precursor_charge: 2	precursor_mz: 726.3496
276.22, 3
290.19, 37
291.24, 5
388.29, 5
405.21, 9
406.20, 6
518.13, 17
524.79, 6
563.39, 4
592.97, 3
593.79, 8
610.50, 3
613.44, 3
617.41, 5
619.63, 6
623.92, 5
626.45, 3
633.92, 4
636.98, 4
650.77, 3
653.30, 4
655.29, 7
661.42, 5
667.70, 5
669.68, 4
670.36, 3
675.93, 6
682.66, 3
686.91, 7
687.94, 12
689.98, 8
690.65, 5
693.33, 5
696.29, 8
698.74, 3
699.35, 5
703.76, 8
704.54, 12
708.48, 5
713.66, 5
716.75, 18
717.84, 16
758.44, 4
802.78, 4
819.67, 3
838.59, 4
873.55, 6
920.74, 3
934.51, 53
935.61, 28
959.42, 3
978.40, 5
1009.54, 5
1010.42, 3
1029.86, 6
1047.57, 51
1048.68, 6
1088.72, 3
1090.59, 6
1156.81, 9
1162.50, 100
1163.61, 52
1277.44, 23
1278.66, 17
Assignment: TFRPPYGDIDDR
Estimated probability: 0.99
Molecular formula: C64H94N18O21 | Calculated mass: 1450.6841 Da | Cleavages seen: 4 of 11 | Source protein: chitin deacetylase (M408DRAFT_17837, A0A0C3AGC5) | Protein positions: 276-287 | Neutral mass: 1450.685 Da | Specificity: one end was not made by the enzyme | Order not fixed by the main ion series: F2-D8, I9-D10
Fragment annotation: 290.19 [y2]; 405.21 [y3 or b3]; 518.13 [y4]; 675.93 [y11^2]; 934.51 [b8]; 935.61 [b8 iso1]; 1047.57 [y9 or b9]; 1162.50 [b10]; 1163.61 [b10 iso1]; 1277.44 [b11]

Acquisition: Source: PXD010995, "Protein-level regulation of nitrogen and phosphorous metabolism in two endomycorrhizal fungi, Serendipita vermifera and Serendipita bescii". Species sampled: Serendipita vermifera MAFF 305830. Protease: trypsin. Fragments were measured at unit resolution, so match them within 0.5 m/z.